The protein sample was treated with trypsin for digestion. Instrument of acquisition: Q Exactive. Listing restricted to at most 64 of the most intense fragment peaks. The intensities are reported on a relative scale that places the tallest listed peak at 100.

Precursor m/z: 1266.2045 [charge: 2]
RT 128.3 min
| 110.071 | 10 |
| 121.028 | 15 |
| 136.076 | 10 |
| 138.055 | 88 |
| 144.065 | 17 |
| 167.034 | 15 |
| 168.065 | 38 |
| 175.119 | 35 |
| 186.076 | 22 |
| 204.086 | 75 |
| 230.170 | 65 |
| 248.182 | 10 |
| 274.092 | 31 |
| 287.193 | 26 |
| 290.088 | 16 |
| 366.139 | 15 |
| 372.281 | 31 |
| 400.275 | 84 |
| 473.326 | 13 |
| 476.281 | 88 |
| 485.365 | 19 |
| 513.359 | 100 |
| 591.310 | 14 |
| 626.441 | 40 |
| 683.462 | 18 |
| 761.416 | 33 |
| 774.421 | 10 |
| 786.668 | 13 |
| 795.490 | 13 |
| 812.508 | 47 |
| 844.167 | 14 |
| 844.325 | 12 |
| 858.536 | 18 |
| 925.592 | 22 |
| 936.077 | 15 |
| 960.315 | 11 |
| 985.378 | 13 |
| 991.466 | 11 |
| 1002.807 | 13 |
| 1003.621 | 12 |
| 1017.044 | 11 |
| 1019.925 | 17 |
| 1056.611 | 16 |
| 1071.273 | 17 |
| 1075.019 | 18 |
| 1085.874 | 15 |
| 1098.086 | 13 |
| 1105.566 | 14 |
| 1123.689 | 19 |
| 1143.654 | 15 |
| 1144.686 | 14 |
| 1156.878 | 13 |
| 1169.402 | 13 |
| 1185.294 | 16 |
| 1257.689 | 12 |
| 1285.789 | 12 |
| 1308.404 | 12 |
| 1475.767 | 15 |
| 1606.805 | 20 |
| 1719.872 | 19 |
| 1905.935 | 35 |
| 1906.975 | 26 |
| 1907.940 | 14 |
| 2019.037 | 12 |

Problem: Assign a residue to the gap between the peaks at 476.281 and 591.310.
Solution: A gap of 115.029 fits aspartate (D), residue mass 115.027.

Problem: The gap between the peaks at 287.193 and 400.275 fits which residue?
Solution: The gap amounts to 113.082; the matching residue is leucine or isoleucine (L/I) at residue mass 113.084.

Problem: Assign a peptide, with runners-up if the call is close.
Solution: [+229.1629]-GLLIGEIMSAVLSQEGIDSLTR
Certainty: confident
Also possible: -

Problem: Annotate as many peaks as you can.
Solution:
ion	m/z
y1	175.12
cleaved tag	230.17
b1	287.19
a2	372.28
b2	400.28
y4	476.28
a3	485.37
b3	513.36
y5	591.31
b4	626.44
b5	683.46
y7	761.42
b6	812.51
b7	925.59
b9	1143.65
p-NH3++	1257.69
y14	1475.77
y15	1606.81
y16	1719.87
y18	1905.94
y19	2019.04

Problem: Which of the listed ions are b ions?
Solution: b1, b2, b3, b4, b5, b6, b7 and b9.